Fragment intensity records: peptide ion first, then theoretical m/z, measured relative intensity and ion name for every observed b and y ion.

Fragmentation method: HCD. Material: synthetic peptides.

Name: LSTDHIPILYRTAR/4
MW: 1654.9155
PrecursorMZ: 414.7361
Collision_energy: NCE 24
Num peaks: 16
175.119 2 y1
201.123 5 b2
277.632 2 b5^2
330.535 11 y8^3
390.230 3 y6^2
413.916 10 y10^3
446.772 3 y7^2
452.258 5 y11^3
485.940 24 y12^3
495.298 89 y8^2
514.951 100 y13^3
551.840 9 y9^2
554.257 18 b5
620.370 6 y10^2
667.341 1 b6
677.883 5 y11^2

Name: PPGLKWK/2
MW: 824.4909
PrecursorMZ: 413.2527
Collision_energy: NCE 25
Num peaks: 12
147.113 11 y1
195.113 4 b2
316.200 2 y5^2
333.192 7 y2
340.200 3 b6^2
364.726 100 y6^2
461.287 3 y3
493.313 10 b5
574.371 2 y4
631.393 17 y5
679.393 5 b6
728.445 99 y6

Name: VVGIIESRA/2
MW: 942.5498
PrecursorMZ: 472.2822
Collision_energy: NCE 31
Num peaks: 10
199.144 16 b2
256.166 17 b3
288.161 1 y5^2
333.188 13 y3
369.250 2 b4
462.231 11 y4
575.315 34 y5
688.399 7 y6
745.420 100 y7
844.489 10 y8

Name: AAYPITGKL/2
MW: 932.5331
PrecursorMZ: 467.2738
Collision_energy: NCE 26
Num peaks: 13
132.102 4 y1
143.081 9 b2
260.197 2 y2
306.145 8 b3
314.705 40 y6^2
317.218 4 y3
396.237 40 y7^2
403.198 2 b4
418.266 14 y4
531.350 8 y5
628.403 100 y6
791.466 20 y7
862.503 4 y8

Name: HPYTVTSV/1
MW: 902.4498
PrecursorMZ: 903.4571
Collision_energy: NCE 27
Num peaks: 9
235.119 100 b2
306.166 11 y3
398.182 15 b3
499.230 7 b4
598.298 25 b5
669.345 19 y6
699.346 10 b6
766.398 41 y7
786.378 17 b7

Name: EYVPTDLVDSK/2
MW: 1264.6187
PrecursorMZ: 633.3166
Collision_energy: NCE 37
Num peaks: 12
147.113 8 y1
234.145 57 y2
293.113 100 b2
349.172 37 y3
392.182 2 b3
437.729 27 y8^2
448.240 28 y4
561.324 28 y5
676.351 26 y6
777.399 33 y7
874.452 99 y8
973.520 9 y9

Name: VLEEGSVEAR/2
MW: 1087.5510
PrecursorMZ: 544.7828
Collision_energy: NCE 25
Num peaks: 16
175.119 2 y1
213.160 60 b2
246.156 8 y2
309.664 2 y6^2
342.202 14 b3
375.199 12 y3
438.707 10 y8^2
471.245 7 b4
474.267 9 y4
495.249 16 y9^2
528.266 1 b5
561.299 9 y5
618.321 41 y6
747.363 42 y7
876.406 100 y8
989.490 9 y9